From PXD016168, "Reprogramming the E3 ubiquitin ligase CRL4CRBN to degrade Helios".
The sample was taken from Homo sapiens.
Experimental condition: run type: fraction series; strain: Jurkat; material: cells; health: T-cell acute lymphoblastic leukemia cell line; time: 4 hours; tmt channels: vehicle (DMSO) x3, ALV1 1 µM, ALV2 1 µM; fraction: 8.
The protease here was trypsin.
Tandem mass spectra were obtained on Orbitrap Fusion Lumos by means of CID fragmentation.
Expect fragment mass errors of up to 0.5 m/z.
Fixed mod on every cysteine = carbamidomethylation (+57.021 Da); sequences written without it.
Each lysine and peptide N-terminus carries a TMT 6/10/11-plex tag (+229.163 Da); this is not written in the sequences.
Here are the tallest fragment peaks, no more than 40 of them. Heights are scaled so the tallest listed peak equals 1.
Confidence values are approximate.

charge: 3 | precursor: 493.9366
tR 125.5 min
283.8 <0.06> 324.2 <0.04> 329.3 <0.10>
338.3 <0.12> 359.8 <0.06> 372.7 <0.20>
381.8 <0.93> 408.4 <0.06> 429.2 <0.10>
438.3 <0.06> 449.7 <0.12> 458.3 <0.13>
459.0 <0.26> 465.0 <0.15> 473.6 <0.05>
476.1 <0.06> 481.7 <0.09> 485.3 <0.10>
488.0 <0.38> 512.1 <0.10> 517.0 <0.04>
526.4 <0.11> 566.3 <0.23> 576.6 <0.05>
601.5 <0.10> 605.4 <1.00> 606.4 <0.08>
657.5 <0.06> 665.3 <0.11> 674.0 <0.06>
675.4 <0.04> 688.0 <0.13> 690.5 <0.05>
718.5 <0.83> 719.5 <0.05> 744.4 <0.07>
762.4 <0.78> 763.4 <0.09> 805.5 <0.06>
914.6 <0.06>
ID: VEFLPVHWHS (prob. 0.99)
Calculated mass: 1478.7873 Da
Intensity explained: 84%
Bond coverage: 8 of 9
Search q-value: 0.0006
Measured neutral mass: 1478.788 Da
Residues the ladder does not order: W8-H9
Labelled peaks: 429.2 y_3, 566.3 y_4, 283.8 y_4++, 665.3 y_5, 762.4 y_6, 381.8 y_6++, 438.3 y_7++, 512.1 y_8++, 576.6 y_9++, 329.3 b_1, 458.3 b_2, 605.4 b_3, 718.5 b_4, 408.4 b_5++, 914.6 b_6, 526.4 b_7++, 688.0 b_9++, 459.0 b_9+++, 324.2 y_5-H2O++, 744.4 y_6-H2O, 372.7 y_6-H2O++, 690.5 a_4, 488.0 precursor-H2O+++, 606.4 b_3 isotope, 719.5 b_4 isotope, 763.4 y_6 isotope